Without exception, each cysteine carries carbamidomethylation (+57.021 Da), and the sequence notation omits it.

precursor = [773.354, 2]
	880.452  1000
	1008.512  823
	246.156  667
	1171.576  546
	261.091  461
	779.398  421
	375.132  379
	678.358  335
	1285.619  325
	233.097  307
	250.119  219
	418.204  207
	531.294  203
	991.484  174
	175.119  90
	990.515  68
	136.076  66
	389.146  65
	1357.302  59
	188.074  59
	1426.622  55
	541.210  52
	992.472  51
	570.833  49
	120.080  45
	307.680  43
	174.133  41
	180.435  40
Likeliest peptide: MENYQTTFLGDAR
Match probability: 0.99
Bonds covered: 10 of 12
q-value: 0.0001
Protein: Tubulin--tyrosine ligase-like protein 5 (LOC113504710, A0A7E5WQ87)
Location: 998-1010
Fragment matches: 120.080: immonium F; 136.076: immonium Y; 175.119: y_1; 233.097: a_2; 246.156: y_2; 261.091: b_2; 375.132: b_3; 418.204: y_4; 531.294: y_5; 678.358: y_6; 779.398: y_7; 880.452: y_8; 991.484: y_9-17; 1008.512: y_9; 1171.576: y_10; 1285.619: y_11

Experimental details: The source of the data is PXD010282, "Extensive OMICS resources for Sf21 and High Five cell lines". Species in the dataset: Spodoptera frugiperda and Trichoplusia ni. Sample details: strain: High Five; material: cells; extract: tryptic peptides, high pH reversed-phase prefractionated; method: MaxQuant Andromeda peak list, HCD FTMS. Digested with trypsin. Fragment peaks have been charge-reduced to 1+ wherever their charge could be determined.